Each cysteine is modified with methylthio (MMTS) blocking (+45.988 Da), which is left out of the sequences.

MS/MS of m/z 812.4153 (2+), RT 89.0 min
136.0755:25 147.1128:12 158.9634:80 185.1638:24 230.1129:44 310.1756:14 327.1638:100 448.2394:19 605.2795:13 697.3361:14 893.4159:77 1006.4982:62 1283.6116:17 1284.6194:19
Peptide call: VLQNYLTNTESVDK, probability 90%
Mods: none | Monoisotopic mass: 1622.8152 Da | Mass error: +0.5 ppm | Backbone bonds with an ion: 5 of 13 | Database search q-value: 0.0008 | Protein match: DOCK-like protein 1 (DCK1, Q06409) | Protein positions: 960-973 | Precursor neutral mass: 1622.816 Da
Matched peaks:
- 147.11: y1
- 448.24: y4
- 893.42: y8
- 1006.50: y9
- 1283.61: y11
- 697.34: y12-H2O²⁺
- 185.16: a2
- 136.08: imm. Y
- 1284.62: y11 M+1

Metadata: The biological material was derived from Saccharomyces cerevisiae. Proteolysis was carried out with trypsin. Measurements were performed with Q Exactive as the instrument.